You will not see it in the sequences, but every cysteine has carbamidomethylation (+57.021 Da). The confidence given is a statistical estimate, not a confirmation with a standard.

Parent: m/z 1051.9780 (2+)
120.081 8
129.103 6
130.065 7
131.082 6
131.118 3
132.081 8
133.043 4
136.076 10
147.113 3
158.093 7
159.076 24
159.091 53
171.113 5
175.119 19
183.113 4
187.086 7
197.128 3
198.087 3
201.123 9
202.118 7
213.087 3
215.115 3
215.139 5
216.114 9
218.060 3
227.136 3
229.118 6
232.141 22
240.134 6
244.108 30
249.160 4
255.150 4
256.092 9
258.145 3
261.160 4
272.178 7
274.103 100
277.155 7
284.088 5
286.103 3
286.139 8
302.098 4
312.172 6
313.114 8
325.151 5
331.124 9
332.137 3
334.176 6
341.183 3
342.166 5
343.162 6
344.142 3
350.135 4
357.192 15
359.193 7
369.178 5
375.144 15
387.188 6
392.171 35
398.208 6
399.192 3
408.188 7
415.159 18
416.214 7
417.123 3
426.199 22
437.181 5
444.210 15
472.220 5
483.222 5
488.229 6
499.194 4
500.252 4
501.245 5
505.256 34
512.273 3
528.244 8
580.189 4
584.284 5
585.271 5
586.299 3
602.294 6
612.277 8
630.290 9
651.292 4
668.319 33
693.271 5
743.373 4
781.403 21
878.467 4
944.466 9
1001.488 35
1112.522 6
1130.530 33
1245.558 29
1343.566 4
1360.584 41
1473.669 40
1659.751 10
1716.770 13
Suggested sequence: TGDLGWLDDEGYLYLCGR 0.99
Precursor error: -0.0 ppm
Share of listed intensity explained: 78%
Bond coverage: 16 of 17
Taxon: Treponema denticola
Neutral mass: 2101.941 Da
Fragment assignments: b3 (274.10); immonium W (159.09); y11 (1360.58); y12 (1473.67); y3 (392.17); y8 (1001.49); y4 (505.26); y9 (1130.53); y5 (668.32); internal GW (244.11); y10 (1245.56); b2 (159.08); b5-H2O (426.20); y2 (232.14); y6 (781.40); y1 (175.12); y3-NH3 (375.14); b5 (444.21); internal LGW (357.19); y14 (1716.77); immonium Y (136.08); y13 (1659.75); internal GW-CO (216.11); internal DL-CO (201.12); y7 (944.47); b6 (630.29); b3-H2O (256.09); b6-H2O (612.28); internal GDL (286.14); y1-NH3 (158.09); a4 (359.19); a5 (416.21); internal YL (277.16); internal GYL (334.18); a6 (602.29); a2 (131.08); internal GDLG (343.16); internal DL (229.12); b4 (387.19); y9-H2O (1112.52); y4-NH3 (488.23); b4-H2O (369.18); internal LG (171.11); internal DEG-H2O (284.09); internal DLGW (472.22); b7 (743.37); y5-NH3 (651.29); internal YL-CO (249.16); y11-NH3 (1343.57); immonium C(cam) (133.04); internal DEG (302.10); internal EGY (350.14); internal DDEG (417.12); y2-NH3 (215.12); internal CG (218.06)

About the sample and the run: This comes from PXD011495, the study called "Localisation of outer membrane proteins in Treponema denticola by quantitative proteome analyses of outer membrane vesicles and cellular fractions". This sample is of Treponema denticola ATCC 35405 origin. Experimental condition: strain: ATCC 35405. Cleaved with trypsin. Instrument used: Q Exactive. Fragmentation used: HCD.